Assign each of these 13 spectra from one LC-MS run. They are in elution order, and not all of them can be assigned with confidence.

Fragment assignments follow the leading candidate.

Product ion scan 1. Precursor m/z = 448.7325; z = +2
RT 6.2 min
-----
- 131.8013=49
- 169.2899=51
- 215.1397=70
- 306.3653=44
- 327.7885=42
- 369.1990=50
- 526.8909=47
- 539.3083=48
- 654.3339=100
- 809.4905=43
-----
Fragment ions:
y3	369.1990
y5	539.3083
y6	654.3339
a2	215.1397
Candidates:
1. EIDAVGHR [90%]

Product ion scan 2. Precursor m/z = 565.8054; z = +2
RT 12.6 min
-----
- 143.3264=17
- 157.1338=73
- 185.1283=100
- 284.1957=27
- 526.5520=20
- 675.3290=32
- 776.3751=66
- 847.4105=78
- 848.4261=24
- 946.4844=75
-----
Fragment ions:
y6	675.3290
y7	776.3751
y8	847.4105
y9	946.4844
b2	185.1283
b3	284.1957
a2	157.1338
Candidates:
1. ALVATDGDIQK [90%]

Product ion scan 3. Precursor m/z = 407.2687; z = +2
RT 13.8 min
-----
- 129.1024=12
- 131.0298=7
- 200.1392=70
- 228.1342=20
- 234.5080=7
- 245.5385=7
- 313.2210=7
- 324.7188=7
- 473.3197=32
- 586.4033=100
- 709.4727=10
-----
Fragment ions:
y4	473.3197
y5	586.4033
b2	228.1342
a2	200.1392
a3	313.2210
Candidates:
1. NILAVKR [90%]

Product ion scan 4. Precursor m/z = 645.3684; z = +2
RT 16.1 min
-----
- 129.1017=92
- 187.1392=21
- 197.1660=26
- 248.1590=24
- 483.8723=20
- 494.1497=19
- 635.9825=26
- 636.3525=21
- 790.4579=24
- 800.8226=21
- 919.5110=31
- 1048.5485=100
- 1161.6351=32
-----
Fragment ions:
y2	248.1590
y7	790.4579
y8	919.5110
y9	1048.5485
y10	1161.6351
y1-H2O	129.1017
prec-H2O 2+	636.3525
Candidates:
1. KIEELTQVTTK [99%]

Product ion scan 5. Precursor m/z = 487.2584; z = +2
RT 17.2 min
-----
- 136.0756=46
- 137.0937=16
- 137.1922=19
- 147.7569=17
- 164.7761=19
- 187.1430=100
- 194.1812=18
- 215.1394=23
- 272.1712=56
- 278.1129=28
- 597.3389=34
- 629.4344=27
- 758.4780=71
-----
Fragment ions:
y2	272.1712
y5	597.3389
b3	278.1129
Y immonium	136.0756
Candidates:
1. GGYVPIDPR [90%]

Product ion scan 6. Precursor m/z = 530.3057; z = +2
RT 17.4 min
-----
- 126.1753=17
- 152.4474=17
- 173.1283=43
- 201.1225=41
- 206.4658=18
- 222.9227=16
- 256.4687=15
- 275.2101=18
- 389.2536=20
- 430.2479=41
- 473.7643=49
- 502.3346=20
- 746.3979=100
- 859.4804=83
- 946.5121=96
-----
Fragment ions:
y2	275.2101
y3	389.2536
y4	502.3346
y6	746.3979
y7	859.4804
y7 2+	430.2479
y8	946.5121
y8 2+	473.7643
b2	201.1225
a2	173.1283
Candidates:
1. LSLDEINKK [99%]

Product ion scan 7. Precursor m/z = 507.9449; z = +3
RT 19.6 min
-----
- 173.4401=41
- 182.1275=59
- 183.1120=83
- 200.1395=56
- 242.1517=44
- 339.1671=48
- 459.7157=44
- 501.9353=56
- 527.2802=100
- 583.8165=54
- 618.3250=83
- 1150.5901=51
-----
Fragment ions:
y5	618.3250
y9 2+	527.2802
y10 2+	583.8165
b4-NH3	339.1671
a2	200.1395
prec-H2O 3+	501.9353
int LQ	242.1517
Candidates:
1. QVGAILQGHPDMKK [60%]

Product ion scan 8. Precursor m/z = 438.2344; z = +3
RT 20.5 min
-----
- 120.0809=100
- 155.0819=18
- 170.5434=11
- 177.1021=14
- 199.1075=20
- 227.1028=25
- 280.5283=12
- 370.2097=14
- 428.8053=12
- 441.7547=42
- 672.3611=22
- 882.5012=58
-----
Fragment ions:
y6	672.3611
y8	882.5012
y8 2+	441.7547
a2	177.1021
int GP	155.0819
int PE-CO	199.1075
int PE	227.1028
F immonium	120.0809
Candidates:
1. FGPEPITSHSLK [60%]

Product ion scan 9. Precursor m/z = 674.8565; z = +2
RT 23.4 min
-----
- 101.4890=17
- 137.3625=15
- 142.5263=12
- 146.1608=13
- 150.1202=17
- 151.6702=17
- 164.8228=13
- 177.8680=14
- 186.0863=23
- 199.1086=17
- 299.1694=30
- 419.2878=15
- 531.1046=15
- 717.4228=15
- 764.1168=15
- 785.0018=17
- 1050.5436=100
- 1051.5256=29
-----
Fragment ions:
y9	1050.5436
b2	186.0863
b3	299.1694
Candidates:
1. QGIPTSVLYNEK [60%]

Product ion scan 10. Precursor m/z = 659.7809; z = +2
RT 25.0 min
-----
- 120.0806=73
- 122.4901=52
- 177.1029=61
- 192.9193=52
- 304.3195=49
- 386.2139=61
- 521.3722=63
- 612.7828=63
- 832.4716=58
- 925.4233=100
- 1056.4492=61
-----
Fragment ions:
y3	386.2139
y8	925.4233
y9	1056.4492
F immonium	120.0806
Candidates:
1. FDMGSYTMPNR [90%]

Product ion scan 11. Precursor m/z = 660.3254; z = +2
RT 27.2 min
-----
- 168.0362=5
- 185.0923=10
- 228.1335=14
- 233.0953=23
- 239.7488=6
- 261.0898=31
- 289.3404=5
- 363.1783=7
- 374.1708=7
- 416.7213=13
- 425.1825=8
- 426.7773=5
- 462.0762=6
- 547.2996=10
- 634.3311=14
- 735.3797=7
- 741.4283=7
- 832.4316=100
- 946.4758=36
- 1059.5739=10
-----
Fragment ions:
y3	363.1783
y5	547.2996
y6	634.3311
y7	735.3797
y8	832.4316
y8 2+	416.7213
y9	946.4758
b2	261.0898
b3	374.1708
a2	233.0953
int LN	228.1335
Candidates:
1. EMLNPTSAIMGR [99%]

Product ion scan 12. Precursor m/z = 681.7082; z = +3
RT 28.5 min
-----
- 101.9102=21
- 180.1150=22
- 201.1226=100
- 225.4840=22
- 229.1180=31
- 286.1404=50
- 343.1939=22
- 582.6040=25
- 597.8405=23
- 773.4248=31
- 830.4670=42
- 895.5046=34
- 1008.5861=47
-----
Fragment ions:
y8	895.5046
y9	1008.5861
y11 2+	597.8405
y14 2+	773.4248
b2	229.1180
b3	286.1404
a2	201.1226
Candidates:
1. DLGVITSYSVIASPHKDIK [90%]

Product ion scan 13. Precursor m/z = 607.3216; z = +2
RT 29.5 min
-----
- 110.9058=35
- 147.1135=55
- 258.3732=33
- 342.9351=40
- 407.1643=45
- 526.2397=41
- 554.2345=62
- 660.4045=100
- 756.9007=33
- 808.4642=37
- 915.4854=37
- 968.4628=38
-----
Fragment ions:
y1	147.1135
y6	660.4045
b4	407.1643
b5	554.2345
b9	968.4628
a5	526.2397
Candidates:
1. GPDHFPFLGVK [90%]

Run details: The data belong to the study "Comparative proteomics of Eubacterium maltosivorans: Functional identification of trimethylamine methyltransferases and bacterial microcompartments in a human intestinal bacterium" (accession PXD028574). The analysed material came from Eubacterium maltosivorans. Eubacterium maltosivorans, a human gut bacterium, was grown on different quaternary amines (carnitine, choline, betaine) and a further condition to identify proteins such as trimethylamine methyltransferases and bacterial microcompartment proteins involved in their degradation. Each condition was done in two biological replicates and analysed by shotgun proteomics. Experimental condition: material: cells; medium: basal medium with 2.5 g/L peptone and 2.5 g/L yeast extract; treatment: choline; dose: 20 mM; time: late exponential phase. The peptides result from digestion with trypsin. The peptide ions were fragmented by HCD; the mass spectrometer was Orbitrap Exploris 480.